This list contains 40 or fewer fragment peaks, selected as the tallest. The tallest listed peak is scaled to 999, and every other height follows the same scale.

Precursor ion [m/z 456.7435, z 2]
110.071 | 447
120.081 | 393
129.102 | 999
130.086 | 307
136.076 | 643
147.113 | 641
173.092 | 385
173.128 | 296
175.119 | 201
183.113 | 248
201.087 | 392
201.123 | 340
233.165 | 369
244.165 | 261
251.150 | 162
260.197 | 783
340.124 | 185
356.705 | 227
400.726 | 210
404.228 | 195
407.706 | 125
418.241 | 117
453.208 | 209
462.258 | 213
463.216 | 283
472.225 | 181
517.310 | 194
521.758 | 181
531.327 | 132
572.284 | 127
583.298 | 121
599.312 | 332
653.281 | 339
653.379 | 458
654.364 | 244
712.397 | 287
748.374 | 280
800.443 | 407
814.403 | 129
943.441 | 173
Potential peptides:
  AELHSDLK (0.99)
Chemical formula: C39H65N11O14
Calculated monoisotopic mass: 911.4712 Da
Error: +1.3 ppm
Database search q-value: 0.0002
Source protein: Alpha-2-macroglobulin receptor-associated protein (Lrpap1, P55302)
Residues: 80-87
Organism: Mus musculus
Cleavage: one end was not made by the enzyme
Residues the ladder does not order: A1-E2, S5-D6
Fragment matches: 147.113 = y1, 260.197 = y2, 462.258 = y4, 599.312 = y5, 712.397 = y6, 356.705 = y6^2, 201.087 = b2, 653.281 = b6, 129.102 = y1-18, 130.086 = y1-17, 748.374 = b7-18, 173.092 = a2, 340.124 = internal HSD, 453.208 = internal LHSD, 110.071 = imm. H

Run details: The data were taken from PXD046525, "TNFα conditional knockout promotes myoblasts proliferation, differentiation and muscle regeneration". Taxon: Mus musculus. Sample details: material: primary myoblasts; genotype: floxed control (Tnf flox); time: 2 days differentiation; extract: cytoplasmic protein fraction. Proteins were cut into peptides with trypsin. Setup: Orbitrap Exploris 480, HCD.